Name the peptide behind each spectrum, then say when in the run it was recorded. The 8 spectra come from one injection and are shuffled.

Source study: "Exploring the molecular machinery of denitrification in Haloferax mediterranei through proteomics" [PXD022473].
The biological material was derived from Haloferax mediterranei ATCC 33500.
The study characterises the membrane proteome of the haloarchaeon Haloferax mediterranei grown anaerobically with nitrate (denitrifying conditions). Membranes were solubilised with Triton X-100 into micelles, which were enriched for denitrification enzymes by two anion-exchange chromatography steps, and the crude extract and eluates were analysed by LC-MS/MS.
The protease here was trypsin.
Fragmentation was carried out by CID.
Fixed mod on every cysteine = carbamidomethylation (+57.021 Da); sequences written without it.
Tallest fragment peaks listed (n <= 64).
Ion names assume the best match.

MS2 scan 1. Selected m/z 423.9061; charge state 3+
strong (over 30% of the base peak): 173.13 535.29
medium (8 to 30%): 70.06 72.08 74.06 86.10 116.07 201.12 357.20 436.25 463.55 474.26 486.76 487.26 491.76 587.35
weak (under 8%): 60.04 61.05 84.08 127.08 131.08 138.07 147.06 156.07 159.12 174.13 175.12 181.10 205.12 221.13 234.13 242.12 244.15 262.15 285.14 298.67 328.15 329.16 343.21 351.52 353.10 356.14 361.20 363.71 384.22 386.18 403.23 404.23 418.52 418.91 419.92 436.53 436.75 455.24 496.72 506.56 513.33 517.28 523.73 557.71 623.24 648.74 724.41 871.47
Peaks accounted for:
imm. P 70.06
imm. V 72.08
a1 74.06
imm. L/I 86.10
a2 173.13
y1 175.12
b2 201.12
internal-FH 285.14
y9³⁺ 357.20
internal-TFH 386.18
y3 403.23
y7²⁺ 436.25
y4 474.26
y8²⁺ 486.76
y8²⁺ M+1 487.26
y9²⁺ 535.29
y5 587.35
y6 724.41
y7 871.47
Best match: TVPTFHLAVER
Estimated confidence: 99%
Runners-up: none in contention
Retention time: 58.8 min

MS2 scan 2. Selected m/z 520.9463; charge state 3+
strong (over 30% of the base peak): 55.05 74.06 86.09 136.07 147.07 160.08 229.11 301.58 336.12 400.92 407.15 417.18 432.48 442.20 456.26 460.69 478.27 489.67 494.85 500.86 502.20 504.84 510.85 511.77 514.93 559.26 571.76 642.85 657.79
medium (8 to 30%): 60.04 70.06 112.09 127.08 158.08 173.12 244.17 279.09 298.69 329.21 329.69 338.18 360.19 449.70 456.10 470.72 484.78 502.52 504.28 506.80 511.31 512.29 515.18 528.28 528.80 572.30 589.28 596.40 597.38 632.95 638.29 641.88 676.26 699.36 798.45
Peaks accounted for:
imm. S 60.04
imm. P 70.06
imm. L/I 86.09
imm. R-NH3 112.09
y2 244.17
b2 279.09
y5²⁺ 298.69
b3 407.15
y9²⁺ 484.78
p-H2O³⁺ 514.93
y5 596.40
y13²⁺ 699.36
y7 798.45
Best match: YDQVSGISDPVRPK
Estimated confidence: 90%
Runners-up: none in contention
Retention time: 40.4 min

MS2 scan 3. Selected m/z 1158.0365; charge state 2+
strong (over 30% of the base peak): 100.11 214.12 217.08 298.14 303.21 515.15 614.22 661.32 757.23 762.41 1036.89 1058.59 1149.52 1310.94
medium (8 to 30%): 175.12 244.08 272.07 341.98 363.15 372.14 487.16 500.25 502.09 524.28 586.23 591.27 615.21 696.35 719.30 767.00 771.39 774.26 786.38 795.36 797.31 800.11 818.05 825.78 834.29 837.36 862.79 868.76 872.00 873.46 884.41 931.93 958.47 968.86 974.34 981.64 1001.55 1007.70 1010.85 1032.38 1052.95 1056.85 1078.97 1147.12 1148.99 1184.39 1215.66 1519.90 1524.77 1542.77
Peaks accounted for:
y1 175.12
a2 244.08
b2 272.07
y2 303.21
b4 515.15
a5 586.23
b5 614.22
y5 661.32
b6-NH3 757.23
y13-H2O²⁺ 762.41
y13²⁺ 771.39
b6 774.26
y7 873.46
y8 1001.55
p-NH3²⁺ 1149.52
b10-NH3 1184.39
y10 1215.66
y13-NH3 1524.77
Best match: (-17.03)-QCENVCPNDTIQIVQDDKR
Estimated confidence: 90%
Runners-up: none in contention
Retention time: 57.0 min

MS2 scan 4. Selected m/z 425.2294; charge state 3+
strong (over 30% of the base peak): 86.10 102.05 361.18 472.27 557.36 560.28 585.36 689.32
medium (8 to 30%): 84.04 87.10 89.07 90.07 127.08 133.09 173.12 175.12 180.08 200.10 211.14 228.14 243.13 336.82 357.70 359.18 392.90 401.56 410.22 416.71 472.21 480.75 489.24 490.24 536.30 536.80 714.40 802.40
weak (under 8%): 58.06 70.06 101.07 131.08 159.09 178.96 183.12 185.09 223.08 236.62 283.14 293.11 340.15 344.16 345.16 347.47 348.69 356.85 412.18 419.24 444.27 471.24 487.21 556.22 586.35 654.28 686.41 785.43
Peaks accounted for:
imm. E-H2O 84.04
imm. L/I 86.10
imm. Q 101.07
imm. E 102.05
y1 175.12
b2 228.14
internal-LE 243.13
y3-NH3 344.16
y6²⁺ 345.16
b6²⁺ 357.70
b3 359.18
y3 361.18
a4 444.27
y4-NH3 472.21
b4 472.27
y4 489.24
a5 557.36
y5 560.28
b5 585.36
y6 689.32
b6 714.40
b7 785.43
y7 802.40
Best match: RAMILEAQGER
Estimated confidence: 99%
Runners-up: none in contention
Retention time: 32.1 min

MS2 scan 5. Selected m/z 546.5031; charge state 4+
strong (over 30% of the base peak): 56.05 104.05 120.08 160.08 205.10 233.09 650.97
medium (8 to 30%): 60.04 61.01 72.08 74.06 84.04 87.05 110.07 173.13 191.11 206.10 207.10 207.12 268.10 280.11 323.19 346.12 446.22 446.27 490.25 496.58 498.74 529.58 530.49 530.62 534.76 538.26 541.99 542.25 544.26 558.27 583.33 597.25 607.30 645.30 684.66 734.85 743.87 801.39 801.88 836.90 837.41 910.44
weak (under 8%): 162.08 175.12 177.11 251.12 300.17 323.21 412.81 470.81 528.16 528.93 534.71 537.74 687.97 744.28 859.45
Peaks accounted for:
imm. N 87.05
imm. M 104.05
imm. H 110.07
imm. F 120.08
a2 205.10
b2 233.09
y4 446.27
p-H2O⁴⁺ 541.99
p-NH3⁴⁺ 542.25
y14³⁺ 558.27
y5 583.33
y15³⁺ 607.30
y16³⁺ 650.97
y17³⁺ 684.66
y12-H2O²⁺ 734.85
y12²⁺ 743.87
y13²⁺ 801.39
y14²⁺ 836.90
y7 859.45
y15²⁺ 910.44
Best match: MTMFADMRPNEEFHTLGR
Estimated confidence: 99%
Runners-up: none in contention
Retention time: 71.2 min

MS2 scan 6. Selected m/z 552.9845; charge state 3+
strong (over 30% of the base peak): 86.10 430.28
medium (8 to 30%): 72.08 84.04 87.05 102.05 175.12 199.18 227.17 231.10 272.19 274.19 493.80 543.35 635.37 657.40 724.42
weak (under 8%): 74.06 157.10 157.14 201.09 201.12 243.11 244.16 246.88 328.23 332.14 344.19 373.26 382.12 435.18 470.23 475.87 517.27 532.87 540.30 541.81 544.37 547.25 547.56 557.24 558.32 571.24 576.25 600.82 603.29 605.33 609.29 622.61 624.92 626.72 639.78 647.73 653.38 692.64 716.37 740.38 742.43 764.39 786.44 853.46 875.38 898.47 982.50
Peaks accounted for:
imm. V 72.08
imm. E-H2O 84.04
imm. L/I 86.10
imm. N 87.05
imm. E 102.05
internal-GV 157.10
y1 175.12
a2 199.18
internal-AE 201.09
b2 227.17
internal-TE 231.10
y5²⁺ 272.19
y2 274.19
b3 328.23
y3 373.26
y4 430.28
b5-H2O 540.30
b5 558.32
b6-H2O 653.38
y6 657.40
b7-H2O 724.42
b7 742.43
y7 786.44
b8-H2O 853.46
y8-NH3 898.47
b9-H2O 982.50
Best match: LLTETIAEENLGVVR
Estimated confidence: 90%
Runners-up: none in contention
Retention time: 74.3 min

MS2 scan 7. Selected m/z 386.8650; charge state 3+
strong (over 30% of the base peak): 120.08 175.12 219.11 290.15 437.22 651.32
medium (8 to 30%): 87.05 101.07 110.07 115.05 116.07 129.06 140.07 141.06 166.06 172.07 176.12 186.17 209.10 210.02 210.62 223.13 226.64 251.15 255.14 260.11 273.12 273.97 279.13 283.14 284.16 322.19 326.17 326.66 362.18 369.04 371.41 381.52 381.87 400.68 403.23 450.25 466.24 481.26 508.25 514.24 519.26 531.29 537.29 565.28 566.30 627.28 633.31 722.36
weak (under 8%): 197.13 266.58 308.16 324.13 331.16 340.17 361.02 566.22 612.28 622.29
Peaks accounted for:
internal-GG-CO 87.05
internal-AG-CO 101.07
imm. H 110.07
internal-GG 115.05
imm. F 120.08
internal-AG 129.06
internal-GGG 172.07
y1 175.12
y3²⁺ 219.11
b2 251.15
y2-NH3 273.12
y5²⁺ 283.14
y2 290.15
b3 322.19
b8²⁺ 326.17
y7-H2O²⁺ 331.16
y7²⁺ 340.17
y3 437.22
y4 508.25
y11-H2O²⁺ 514.24
b6-H2O 519.26
y5 565.28
y6 622.29
b8-H2O 633.31
b8 651.32
b9 722.36
Best match: IHASAGGGAFDR
Estimated confidence: 90%
Runners-up: none in contention
Retention time: 22.4 min

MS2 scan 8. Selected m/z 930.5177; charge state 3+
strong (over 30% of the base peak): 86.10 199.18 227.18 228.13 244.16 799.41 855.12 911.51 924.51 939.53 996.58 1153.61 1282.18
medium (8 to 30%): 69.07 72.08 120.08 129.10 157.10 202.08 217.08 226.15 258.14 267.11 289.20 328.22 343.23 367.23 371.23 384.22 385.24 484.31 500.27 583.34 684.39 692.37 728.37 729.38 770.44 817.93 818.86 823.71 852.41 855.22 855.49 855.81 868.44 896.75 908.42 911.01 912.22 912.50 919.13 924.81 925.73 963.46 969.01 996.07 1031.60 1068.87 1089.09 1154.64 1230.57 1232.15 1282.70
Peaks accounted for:
imm. V 72.08
imm. L/I 86.10
imm. F 120.08
y1-H2O 129.10
internal-GV 157.10
a2 199.18
y2-H2O 226.15
b2 227.18
y2 244.16
internal-TGV 258.14
b3 328.22
b4-H2O 367.23
internal-ITGV 371.23
b4 385.24
b5 484.31
y5 583.34
y6 684.39
b7 728.37
y13²⁺ 770.44
b8 799.41
y24³⁺ 855.12
y16²⁺ 911.01
y16²⁺ M+1 911.51
b9 912.50
p-H2O³⁺ 924.51
y17²⁺ 939.53
y18²⁺ 996.07
y18²⁺ M+1 996.58
y19²⁺ 1031.60
y20²⁺ 1089.09
y21²⁺ 1153.61
y24²⁺ 1282.18
Best match: IITGVEDAIGPIARPEQVVFTPELPK
Estimated confidence: 99%
Runners-up: none in contention
Retention time: 95.8 min